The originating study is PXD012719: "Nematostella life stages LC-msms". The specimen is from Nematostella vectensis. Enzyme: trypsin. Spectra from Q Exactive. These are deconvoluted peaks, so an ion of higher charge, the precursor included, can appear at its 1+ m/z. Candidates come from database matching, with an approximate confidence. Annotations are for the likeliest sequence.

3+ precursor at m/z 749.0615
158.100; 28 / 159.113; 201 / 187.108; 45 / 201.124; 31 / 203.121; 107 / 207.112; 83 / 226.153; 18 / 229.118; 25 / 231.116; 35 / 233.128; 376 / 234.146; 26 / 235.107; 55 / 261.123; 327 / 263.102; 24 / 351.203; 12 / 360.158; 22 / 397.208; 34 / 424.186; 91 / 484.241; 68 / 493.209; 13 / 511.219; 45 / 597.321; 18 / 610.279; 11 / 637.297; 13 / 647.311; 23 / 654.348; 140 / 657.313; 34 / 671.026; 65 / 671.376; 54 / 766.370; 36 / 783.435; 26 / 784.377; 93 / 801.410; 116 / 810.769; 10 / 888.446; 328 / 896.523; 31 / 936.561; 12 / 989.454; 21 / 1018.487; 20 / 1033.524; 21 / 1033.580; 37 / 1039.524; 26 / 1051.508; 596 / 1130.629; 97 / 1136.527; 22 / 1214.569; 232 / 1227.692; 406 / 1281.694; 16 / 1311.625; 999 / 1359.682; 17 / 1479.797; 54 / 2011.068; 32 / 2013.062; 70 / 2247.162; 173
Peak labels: 207.11 -> a2 | 235.11 -> b2 | 351.20 -> y3 | 671.03 -> y18+++ | 783.44 -> y7 | 896.52 -> y8 | 1018.49 -> b9 | 1033.58 -> y9 | 1130.63 -> y10 | 1227.69 -> y11 | 2011.07 -> y18
Rank 1: SFPKDDNTLPPHLTAFIGFK
Estimated probability: 0.90
Monoisotopic mass: 2244.1579 Da | Precursor error: +2.1 ppm | Explained intensity: 16% | Cleavages seen: 7 of 19 | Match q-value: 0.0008